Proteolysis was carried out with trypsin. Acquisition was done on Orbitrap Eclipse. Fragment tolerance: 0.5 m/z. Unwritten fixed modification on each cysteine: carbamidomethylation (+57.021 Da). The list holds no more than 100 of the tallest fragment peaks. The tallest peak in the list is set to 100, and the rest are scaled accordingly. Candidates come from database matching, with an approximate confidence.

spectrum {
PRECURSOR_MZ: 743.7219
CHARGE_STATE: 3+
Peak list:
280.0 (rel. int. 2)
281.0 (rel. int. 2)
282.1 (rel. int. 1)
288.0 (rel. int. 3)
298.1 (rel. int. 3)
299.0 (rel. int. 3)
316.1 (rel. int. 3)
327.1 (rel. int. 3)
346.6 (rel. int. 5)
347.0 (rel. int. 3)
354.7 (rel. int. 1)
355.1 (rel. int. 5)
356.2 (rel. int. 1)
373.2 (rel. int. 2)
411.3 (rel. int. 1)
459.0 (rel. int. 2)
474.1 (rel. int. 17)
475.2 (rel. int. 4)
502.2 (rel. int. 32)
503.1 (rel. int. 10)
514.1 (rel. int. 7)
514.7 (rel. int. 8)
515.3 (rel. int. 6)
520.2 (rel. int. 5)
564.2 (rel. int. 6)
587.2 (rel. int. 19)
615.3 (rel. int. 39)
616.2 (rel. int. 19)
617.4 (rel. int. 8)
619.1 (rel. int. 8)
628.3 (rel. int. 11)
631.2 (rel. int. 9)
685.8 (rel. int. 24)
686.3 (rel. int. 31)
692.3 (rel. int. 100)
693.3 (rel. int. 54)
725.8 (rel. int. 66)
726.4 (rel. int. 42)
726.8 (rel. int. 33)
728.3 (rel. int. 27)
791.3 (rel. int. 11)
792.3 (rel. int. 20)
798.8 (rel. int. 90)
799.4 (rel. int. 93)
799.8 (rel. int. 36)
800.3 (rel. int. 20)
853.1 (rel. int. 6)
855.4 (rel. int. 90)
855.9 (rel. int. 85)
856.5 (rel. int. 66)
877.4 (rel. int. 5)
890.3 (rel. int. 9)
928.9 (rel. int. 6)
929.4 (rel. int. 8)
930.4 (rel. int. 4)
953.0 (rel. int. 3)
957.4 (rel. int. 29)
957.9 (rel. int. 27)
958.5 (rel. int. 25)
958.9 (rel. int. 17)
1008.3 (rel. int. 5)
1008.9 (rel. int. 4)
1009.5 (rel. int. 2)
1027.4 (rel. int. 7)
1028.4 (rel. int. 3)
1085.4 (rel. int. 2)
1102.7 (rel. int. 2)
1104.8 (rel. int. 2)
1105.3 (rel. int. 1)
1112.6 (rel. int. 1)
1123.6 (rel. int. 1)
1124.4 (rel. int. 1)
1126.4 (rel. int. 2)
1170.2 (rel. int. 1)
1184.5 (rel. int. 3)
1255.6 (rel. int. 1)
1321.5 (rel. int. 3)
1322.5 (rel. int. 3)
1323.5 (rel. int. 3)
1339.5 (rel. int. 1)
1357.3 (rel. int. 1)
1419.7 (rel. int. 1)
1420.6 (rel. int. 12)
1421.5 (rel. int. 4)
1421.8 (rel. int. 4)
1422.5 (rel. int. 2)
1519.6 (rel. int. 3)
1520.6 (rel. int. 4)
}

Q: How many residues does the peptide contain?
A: The peptide is 19 residues long.

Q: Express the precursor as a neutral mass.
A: Neutral mass = 3 × (m/z − 1.00728) = 2228.144 Da.

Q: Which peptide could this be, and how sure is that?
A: EWGFIILDEVHVVPAAMFR - 0.99

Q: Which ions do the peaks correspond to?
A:
288.0 a2
316.1 b2
347.0 y6(2+)
355.1 b3-H2O
356.2 b3-H2O iso1
502.2 b4-H2O
503.1 b4-H2O iso1
514.1 y9(2+)
520.2 b4
615.3 b5-H2O
616.2 b5-H2O iso1
628.3 y11(2+)
686.3 y12(2+)
692.3 y6
693.3 y6 iso1
728.3 b6-H2O
791.3 y7
799.4 y14(2+)
855.4 y15(2+)
890.3 y8
928.9 y16(2+)
957.4 y17(2+)
1027.4 y9
1028.4 y9 iso1
1184.5 b10-H2O
1255.6 y11
1420.6 b12-H2O
1421.5 b12-H2O iso1